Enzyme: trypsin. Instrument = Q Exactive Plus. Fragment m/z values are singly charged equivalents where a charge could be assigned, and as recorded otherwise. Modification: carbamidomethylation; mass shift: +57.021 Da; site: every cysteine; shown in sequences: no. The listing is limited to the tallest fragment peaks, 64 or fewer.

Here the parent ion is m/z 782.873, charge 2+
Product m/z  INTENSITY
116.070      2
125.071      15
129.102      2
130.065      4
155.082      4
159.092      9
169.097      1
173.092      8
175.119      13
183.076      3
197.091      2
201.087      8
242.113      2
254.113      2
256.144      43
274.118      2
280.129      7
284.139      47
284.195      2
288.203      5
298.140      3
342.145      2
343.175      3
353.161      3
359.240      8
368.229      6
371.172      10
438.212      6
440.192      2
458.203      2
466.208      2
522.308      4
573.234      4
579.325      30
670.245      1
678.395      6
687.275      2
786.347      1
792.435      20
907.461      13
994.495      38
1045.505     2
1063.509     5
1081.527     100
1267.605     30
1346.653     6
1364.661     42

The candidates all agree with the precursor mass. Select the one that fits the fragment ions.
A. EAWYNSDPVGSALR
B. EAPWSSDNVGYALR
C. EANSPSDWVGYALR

Candidate B. Matched b and y ions stand at 5 for A, 14 for B and 8 for C.

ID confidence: 99%
Identified fragments:
immonium W: 159.092
int(AP): 169.097
a2: 173.092
y1: 175.119
b2-H2O: 183.076
b2: 201.087
int(PW-CO): 256.144
int(WS): 274.118
b3-H2O: 280.129
int(PW): 284.139
y2: 288.203
b3: 298.140
int(PWS-H2O): 353.161
y3: 359.240
int(PWS): 371.172
int(PWSS): 458.203
b4-H2O: 466.208
y4: 522.308
int(PWSSD): 573.234
y5: 579.325
y6: 678.395
int(PWSSDN): 687.275
y7: 792.435
y8: 907.461
y9: 994.495
y10-H2O: 1063.509
y10: 1081.527
y11: 1267.605
y12-H2O: 1346.653
y12: 1364.661